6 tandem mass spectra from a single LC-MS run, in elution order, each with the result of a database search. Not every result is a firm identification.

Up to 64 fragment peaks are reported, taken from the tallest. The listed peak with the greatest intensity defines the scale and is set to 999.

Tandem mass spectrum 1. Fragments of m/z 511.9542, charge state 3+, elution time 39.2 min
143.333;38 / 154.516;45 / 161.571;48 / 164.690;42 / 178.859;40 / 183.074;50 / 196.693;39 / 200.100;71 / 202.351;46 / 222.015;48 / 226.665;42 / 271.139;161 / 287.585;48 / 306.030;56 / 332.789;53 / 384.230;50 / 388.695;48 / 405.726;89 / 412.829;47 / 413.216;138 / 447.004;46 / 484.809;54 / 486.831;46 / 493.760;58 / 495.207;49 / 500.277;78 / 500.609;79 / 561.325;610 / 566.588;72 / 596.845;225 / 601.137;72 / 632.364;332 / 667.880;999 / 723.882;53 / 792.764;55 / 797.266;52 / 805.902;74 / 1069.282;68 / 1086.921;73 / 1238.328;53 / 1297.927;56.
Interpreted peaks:
384.230 → y7^2
561.325 → y11^2
596.845 → y12^2
632.364 → y13^2
667.880 → y14^2
200.100 → b2
271.139 → b3
413.216 → b5
183.074 → b2-NH3
Sequences that fit:
1) AQAAAPASVPAQAPKR, probable

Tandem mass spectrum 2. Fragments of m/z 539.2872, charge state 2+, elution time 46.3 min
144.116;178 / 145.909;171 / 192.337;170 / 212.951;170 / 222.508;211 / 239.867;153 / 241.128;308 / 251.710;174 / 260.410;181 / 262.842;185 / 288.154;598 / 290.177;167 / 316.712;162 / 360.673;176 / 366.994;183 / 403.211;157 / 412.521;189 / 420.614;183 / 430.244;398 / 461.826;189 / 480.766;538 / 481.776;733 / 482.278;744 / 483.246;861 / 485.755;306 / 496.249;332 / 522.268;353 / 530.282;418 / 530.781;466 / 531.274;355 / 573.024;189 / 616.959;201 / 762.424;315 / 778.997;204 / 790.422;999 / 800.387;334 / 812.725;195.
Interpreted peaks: no assignments
Sequences that fit: not identified

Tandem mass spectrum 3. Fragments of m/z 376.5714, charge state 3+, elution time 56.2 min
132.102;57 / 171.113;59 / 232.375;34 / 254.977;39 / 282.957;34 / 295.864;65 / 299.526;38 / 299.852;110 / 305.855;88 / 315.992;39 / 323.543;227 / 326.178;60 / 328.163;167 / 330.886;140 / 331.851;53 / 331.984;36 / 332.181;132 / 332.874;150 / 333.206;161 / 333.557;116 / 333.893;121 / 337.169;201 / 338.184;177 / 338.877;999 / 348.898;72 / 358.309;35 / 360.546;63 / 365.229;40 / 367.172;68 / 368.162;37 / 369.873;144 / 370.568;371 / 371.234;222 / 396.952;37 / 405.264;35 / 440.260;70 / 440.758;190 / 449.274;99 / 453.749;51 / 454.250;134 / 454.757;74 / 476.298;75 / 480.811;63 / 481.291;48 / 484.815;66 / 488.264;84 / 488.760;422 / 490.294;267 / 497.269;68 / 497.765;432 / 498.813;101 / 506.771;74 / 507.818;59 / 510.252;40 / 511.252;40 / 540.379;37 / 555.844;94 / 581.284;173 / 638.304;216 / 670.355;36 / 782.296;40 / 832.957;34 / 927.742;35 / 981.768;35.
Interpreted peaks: no assignments
Sequences that fit: no reliable match

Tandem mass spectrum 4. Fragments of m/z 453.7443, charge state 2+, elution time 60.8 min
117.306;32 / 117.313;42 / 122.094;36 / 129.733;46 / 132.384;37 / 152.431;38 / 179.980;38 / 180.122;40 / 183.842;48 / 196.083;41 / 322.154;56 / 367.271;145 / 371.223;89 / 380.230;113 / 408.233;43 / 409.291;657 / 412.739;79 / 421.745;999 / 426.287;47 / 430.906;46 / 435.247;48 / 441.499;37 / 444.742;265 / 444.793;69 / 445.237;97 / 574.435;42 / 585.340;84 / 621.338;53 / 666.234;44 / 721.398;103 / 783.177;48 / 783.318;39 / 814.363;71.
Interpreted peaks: no assignments
Sequences that fit: no peptide assigned

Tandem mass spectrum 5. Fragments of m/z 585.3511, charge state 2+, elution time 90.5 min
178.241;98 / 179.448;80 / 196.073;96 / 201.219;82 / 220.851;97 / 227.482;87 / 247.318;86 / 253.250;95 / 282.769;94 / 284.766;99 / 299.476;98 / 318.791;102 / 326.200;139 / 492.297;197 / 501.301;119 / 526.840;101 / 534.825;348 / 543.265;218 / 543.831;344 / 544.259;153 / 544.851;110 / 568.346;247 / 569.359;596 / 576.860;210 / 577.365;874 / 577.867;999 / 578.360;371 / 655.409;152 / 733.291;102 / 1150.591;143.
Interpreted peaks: no assignments
Sequences that fit: no peptide assigned

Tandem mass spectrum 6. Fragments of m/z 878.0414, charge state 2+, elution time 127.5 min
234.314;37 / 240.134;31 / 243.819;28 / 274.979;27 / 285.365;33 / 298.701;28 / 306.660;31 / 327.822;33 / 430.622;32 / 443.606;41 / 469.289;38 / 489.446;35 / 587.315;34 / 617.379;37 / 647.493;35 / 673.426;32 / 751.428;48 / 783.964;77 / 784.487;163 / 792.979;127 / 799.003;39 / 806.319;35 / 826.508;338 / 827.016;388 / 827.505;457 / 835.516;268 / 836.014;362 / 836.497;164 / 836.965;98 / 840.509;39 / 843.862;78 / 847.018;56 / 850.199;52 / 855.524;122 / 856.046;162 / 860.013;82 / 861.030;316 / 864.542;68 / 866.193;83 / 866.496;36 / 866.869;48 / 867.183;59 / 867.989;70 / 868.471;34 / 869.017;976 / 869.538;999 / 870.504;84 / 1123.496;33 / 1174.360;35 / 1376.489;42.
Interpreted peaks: no assignments
Sequences that fit: not identified

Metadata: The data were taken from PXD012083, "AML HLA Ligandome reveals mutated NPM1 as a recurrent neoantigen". Species of origin: Homo sapiens. The sample: material: peripheral blood mononuclear cells; clinical group: acute myeloid leukemia; extract: HLA-bound peptides (immunoprecipitation). No enzymatic digestion preceded the measurement of these peptides. MS/MS fragmentation: CID.